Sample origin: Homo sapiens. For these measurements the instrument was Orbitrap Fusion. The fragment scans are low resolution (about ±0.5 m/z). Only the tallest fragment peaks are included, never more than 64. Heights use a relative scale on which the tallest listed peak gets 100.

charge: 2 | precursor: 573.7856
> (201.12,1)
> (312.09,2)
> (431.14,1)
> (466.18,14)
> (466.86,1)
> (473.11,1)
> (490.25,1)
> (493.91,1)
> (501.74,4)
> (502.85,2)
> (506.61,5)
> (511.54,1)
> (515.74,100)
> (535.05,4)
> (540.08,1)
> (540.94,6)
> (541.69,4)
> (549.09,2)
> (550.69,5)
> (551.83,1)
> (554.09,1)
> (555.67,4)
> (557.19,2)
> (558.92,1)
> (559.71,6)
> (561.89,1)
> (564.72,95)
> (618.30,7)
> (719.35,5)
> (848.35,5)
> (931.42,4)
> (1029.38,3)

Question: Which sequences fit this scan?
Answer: [TMT6plex]-FLGATET[Phospho]V
Match probability: 98%

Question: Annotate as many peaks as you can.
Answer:
  201.12 y2-H3PO4
  431.14 y4-H3PO4
  466.18 b7-H3PO4++
  490.25 b2
  564.72 p-H2O++
  618.30 b4
  719.35 b5
  848.35 b6
  931.42 b7-H3PO4
  1029.38 b7

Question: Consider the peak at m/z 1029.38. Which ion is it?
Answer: m/z 1029.38 is b7: the first 7 residues (FLGATET), charge 1+.

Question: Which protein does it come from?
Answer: Solute carrier family 2, facilitated glucose transporter member 2 (SLC2A2, P11168), residues 517 to 524.

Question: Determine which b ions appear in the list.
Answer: b2, b4, b5, b6 and b7.